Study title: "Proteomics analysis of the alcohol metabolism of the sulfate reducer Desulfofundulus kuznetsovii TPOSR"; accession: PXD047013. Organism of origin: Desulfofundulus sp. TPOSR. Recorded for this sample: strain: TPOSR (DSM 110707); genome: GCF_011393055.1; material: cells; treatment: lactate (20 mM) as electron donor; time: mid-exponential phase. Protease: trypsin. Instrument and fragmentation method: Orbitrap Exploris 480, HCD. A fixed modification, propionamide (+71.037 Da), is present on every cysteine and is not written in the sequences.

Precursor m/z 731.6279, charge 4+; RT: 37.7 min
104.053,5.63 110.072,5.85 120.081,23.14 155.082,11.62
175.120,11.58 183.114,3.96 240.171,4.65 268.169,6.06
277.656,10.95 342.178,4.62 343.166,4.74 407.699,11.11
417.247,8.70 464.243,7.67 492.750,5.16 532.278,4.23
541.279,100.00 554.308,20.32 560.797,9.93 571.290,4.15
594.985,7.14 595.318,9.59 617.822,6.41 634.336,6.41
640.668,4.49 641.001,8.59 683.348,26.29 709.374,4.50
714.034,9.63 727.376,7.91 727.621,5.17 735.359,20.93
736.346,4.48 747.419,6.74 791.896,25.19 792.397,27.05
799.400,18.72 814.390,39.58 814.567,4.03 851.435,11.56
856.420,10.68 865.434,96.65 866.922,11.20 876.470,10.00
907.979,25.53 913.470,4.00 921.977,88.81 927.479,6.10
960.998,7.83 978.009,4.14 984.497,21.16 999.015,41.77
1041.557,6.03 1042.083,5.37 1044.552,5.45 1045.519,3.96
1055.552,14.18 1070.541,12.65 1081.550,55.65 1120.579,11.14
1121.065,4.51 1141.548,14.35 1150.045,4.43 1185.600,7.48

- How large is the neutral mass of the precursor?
  2922.482 Da, which is the difference m/z − 1.00728 multiplied by 4.

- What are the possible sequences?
  1) GREVEIDGIGDGRDIFIPGIMEHIER	0.99

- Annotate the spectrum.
  175.12 (y_1); 417.25 (y_3); 554.31 (y_4); 277.66 (y_4 2+); 683.35 (y_5); 342.18 (y_5 2+); 814.39 (y_6); 407.70 (y_6 2+); 927.48 (y_7); 464.24 (y_7 2+); 984.50 (y_8); 492.75 (y_8 2+); 1081.55 (y_9); 541.28 (y_9 2+); 594.99 (y_15 3+); 978.01 (y_17 2+); 1120.58 (y_20 2+); 571.29 (b_5); 799.40 (b_7); 856.42 (b_8); 1141.55 (b_11); 735.36 (b_14 2+); 791.90 (b_15 2+); 865.43 (b_16 2+); 921.98 (b_17 2+); 999.02 (b_19 2+); 1055.55 (b_20 2+); 1121.07 (b_21 2+); 1185.60 (b_22 2+); 532.28 (y_9-H2O 2+); 913.47 (b_17-NH3 2+); 727.38 (prec-NH3 4+); 155.08 (PG internal); 268.17 (IPG internal); 343.17 (DGIG internal); 104.05 (imm. M); 110.07 (imm. H); 120.08 (imm. F); 595.32 (y_15 3+ 13C); 727.62 (prec-NH3 4+ 13C); 792.40 (b_15 2+ 13C)

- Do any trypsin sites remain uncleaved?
  2, C-terminal to R2 and R13.

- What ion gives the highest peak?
  Peak m/z 541.279 -> y_9 2+: the last 9 residues (PGIMEHIER), charge 2+.

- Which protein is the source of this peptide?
  Carbamoyl phosphate synthase large chain (carB, A0A1M6J1Q2, Desulfofundulus thermosubterraneus), residues 752 to 777.

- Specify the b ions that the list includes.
  b5, b7, b8, b11, b14, b15, b16, b17, b19, b20, b21 and b22.